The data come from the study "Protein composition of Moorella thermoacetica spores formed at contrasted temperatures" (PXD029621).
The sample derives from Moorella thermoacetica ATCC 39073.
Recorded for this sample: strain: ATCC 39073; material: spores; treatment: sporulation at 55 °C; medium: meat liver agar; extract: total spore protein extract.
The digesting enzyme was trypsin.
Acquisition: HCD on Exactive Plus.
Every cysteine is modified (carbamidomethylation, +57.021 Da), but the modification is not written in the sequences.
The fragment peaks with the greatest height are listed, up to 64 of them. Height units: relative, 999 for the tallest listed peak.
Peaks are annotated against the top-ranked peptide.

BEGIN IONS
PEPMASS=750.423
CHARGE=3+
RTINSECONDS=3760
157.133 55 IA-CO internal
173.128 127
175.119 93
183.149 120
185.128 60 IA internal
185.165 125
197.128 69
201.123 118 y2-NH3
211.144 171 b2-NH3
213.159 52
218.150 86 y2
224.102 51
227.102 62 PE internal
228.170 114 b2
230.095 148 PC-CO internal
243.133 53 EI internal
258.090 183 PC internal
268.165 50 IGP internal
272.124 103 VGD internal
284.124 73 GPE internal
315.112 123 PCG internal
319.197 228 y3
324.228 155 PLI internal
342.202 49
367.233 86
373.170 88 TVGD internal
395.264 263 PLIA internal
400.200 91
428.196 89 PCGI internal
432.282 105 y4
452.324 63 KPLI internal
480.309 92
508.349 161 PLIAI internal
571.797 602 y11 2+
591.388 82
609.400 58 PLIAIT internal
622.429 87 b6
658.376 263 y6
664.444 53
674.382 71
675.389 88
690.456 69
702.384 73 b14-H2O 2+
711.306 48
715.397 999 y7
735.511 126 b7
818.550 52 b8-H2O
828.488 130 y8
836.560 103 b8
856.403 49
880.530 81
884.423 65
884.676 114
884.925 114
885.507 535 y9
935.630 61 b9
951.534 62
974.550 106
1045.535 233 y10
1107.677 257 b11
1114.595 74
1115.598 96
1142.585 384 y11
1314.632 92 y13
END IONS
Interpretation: VKPLIAITVGDPCGIGPEITAK
Confidence: secure, 99%
Formula: C101H173N25O30S | Monoisotopic mass: 2248.2501 Da | Measured neutral mass: 2248.247 Da | Order taken from the database: V1-K2, P3-A6, G10-D11, P17-E18, A21-K22